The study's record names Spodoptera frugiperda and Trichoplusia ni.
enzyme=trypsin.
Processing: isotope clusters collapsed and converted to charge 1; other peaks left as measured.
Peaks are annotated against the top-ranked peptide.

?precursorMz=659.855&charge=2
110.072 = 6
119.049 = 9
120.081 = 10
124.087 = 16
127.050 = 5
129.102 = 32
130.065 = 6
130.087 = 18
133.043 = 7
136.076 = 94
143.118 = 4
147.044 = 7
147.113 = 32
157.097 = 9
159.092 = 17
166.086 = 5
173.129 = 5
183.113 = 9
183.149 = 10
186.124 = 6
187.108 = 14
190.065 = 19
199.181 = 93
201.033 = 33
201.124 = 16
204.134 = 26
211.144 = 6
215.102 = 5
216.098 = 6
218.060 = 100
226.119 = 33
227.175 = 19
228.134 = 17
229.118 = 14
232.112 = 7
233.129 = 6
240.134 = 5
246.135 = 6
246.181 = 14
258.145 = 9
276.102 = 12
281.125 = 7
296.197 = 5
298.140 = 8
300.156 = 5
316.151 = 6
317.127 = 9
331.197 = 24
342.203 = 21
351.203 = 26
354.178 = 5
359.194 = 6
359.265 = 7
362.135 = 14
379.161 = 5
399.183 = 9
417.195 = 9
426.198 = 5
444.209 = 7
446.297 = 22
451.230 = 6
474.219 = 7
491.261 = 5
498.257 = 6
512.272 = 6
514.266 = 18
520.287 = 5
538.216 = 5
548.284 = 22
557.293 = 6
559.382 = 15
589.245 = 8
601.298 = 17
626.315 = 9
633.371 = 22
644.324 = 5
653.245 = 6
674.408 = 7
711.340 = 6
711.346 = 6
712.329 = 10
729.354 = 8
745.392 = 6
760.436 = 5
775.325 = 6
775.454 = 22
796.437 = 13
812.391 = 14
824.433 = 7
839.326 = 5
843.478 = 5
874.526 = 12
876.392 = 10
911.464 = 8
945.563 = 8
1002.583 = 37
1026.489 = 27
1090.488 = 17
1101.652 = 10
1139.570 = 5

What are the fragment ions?
y_1-H2O = 129.102 | y_1-NH3 = 130.087 | imm C(cam) = 133.043 | y_1 = 147.113 | a_2 = 190.065 | b_2 = 218.060 | int VGA = 228.134 | y_2 = 246.181 | int VTD-H2O = 298.140 | int VTD = 316.151 | b_3 = 317.127 | y_3 = 359.265 | int TDIS = 417.195 | y_4 = 446.297 | y_5 = 559.382 | y_6 = 674.408 | y_7 = 775.454 | y_8 = 874.526 | y_9 = 945.563 | y_10 = 1002.583 | y_11 = 1101.652

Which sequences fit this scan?
GC[Carbamidomethyl]VGAVTDISIVK [99%]

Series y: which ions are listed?
y1, y2, y3, y4, y5, y6, y7, y8, y9, y10 and y11.

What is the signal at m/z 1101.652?
The ion at m/z 1101.652 is y_11, corresponding to the last 11 residues (VGAVTDISIVK), charge 1+.

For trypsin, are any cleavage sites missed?
No.